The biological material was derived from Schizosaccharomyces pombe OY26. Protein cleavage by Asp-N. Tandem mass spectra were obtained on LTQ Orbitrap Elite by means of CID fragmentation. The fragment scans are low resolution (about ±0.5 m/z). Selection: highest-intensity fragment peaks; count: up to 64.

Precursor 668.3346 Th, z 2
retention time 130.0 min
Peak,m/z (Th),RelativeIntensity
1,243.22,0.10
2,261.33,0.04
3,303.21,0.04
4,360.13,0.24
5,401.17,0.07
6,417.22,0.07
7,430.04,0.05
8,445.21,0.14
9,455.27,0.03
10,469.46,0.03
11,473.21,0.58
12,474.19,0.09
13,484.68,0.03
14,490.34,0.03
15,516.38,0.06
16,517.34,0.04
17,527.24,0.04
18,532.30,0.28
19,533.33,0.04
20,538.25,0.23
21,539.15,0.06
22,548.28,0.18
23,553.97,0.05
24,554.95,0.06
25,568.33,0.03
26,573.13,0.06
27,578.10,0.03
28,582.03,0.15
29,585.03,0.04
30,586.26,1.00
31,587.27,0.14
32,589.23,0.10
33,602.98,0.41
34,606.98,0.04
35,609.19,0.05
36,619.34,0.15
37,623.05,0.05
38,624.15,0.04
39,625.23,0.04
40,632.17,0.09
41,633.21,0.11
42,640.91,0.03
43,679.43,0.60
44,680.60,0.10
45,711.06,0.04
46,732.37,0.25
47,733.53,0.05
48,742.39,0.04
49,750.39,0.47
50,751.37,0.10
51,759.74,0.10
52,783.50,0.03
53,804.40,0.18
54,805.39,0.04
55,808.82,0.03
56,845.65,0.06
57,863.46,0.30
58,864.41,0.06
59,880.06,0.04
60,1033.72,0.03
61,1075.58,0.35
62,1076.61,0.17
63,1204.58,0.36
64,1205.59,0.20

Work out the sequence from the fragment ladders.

The precursor at m/z 668.3346 with charge 2+ has a neutral mass of 1334.655 Da.

y series (read from the C-terminus; start 19.018, water plus a proton):
y(n) 417.22: +398.20 = a gap (residues unknown)
y(n) 532.30: +115.08 = D
y(n) 679.43: +147.13 = F
y(n) 750.39: +70.96 = A
y(n) 863.46: +113.07 = L/I
y(n) 1033.72: +170.26 = perhaps A + V, or G + L/I (order unknown)
Gap from the last y ion to MH+: 301.94 = a gap (residues unknown)

In the b series, reading runs from the N-terminus and begins at a proton (1.007):
b(n) 303.21: +302.20 = a gap (residues unknown)
b(n) 360.13: +56.92 = G
b(n) 473.21: +113.08 = L/I
b(n) 586.26: +113.05 = L/I
b(n) 804.40: +218.14 = perhaps A + F, or A + M(+15.99), or M + S (order unknown)
b(n) 1075.58: +271.18 = perhaps D + R (order unknown)
b(n) 1204.58: +129.00 = E
From the final b ion to the whole peptide (MH+ minus water): 113.07 = L/I

The complement of y 417.22 lies 156.13 from b 1075.58: R

These singly charged ions give only part of the sequence: <302.20>GLLAFDREL. Any L could be I.

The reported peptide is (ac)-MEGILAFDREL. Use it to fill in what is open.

Gap 302.20 -> (ac)-ME (302.094)
Whole peptide: calculated 1334.654 Da, measured 1334.655.

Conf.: 99%
Interpreted peaks:
417.22: y3
532.30: y4
679.43: y5
750.39: y6
863.46: y7
1033.72: y9
582.03: y10++
303.21: b2
360.13: b3
473.21: b4
586.26: b5
804.40: b7
1075.58: b9
538.25: b9++
1204.58: b10
602.98: b10++
243.22: y2-H2O
732.37: y6-H2O
455.27: b4-H2O
568.33: b5-H2O
445.21: a4
474.19: b4 isotope
533.33: y4 isotope
587.27: b5 isotope
680.60: y5 isotope
733.53: y6-H2O isotope
751.37: y6 isotope
805.39: b7 isotope
864.41: y7 isotope
1076.61: b9 isotope
1205.59: b10 isotope